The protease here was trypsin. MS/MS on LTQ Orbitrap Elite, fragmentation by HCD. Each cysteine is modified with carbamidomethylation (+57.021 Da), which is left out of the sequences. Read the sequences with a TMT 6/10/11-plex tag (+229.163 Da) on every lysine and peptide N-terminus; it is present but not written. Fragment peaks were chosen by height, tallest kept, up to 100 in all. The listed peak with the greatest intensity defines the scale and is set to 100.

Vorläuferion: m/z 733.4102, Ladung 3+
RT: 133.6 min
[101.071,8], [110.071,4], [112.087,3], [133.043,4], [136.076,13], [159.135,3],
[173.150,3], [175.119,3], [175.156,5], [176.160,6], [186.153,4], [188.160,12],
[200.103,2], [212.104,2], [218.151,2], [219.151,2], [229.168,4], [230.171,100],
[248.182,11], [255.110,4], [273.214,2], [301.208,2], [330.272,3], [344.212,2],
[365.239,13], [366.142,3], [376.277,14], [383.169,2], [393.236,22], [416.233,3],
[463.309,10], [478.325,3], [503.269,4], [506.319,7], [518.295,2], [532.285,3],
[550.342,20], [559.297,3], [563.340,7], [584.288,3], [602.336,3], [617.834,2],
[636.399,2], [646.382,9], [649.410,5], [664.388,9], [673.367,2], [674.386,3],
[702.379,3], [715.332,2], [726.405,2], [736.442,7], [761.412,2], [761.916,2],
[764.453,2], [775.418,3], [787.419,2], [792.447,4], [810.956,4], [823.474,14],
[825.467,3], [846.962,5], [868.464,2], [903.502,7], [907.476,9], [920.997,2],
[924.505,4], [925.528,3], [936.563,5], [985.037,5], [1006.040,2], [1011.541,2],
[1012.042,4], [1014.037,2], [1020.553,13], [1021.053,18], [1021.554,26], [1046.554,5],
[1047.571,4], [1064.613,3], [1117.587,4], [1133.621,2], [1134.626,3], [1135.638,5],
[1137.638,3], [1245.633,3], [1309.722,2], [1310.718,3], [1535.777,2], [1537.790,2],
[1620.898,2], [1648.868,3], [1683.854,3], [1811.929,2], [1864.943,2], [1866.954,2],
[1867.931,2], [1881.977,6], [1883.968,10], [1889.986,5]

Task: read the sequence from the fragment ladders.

The precursor ion at m/z 733.4102 carries charge 3+, so its neutral mass is 2197.209 Da.

With water plus a proton (19.018) as the starting point, the y ladder from the C-terminus reads:
y1 376.277: +357.259 = K(+229.16)
y2 463.309: +87.032 = S
y3 550.342: +87.033 = S
y4 649.410: +99.068 = V
y5 736.442: +87.032 = S
y6 823.474: +87.032 = S
y7 936.563: +113.089 = L/I
y8 1064.613: +128.050 = Q
What is left from the last y ion to MH+: 1133.60 = a gap that this step does not resolve

From the N-terminus, the b series, with one proton (1.007) as its origin:
b1 393.236: +392.229 = Y with the terminal +229.16
b2 506.319: +113.083 = L/I
b3 563.340: +57.021 = G
b4 664.388: +101.048 = T
b5 792.447: +128.059 = Q
b6 907.476: +115.029 = D

Across the two ladders, b 907.476 to the complement of y 1064.613: 227.13 = perhaps A + R, or L/I + N, or Q + V (order unknown)

From these steps alone: YLGTQD[227.13 Da]QLSSVSSK. L is written for L/I.

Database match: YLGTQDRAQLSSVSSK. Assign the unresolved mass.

- RA: calculated 227.138, observed 227.13
Whole peptide: calculated 2197.211 Da, measured 2197.209.

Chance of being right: 0.99
Explained peaks:
101.071  imm(Q)
112.087  imm(R-NH3)
136.076  imm(Y)
230.171  whole tag
365.239  a1
376.277  y1
393.236  b1
463.309  y2
478.325  a2
506.319  b2
550.342  y3
559.297  b8-NH3++
563.340  b3
646.382  y10++
649.410  y4
664.388  b4
736.442  y5
764.453  a5
775.418  b12++
792.447  b5
823.474  y6
846.962  y14++
868.464  b14++
903.502  y15++
907.476  b6
936.563  y7
1046.554  b7-NH3
1064.613  y8
1117.587  b8-NH3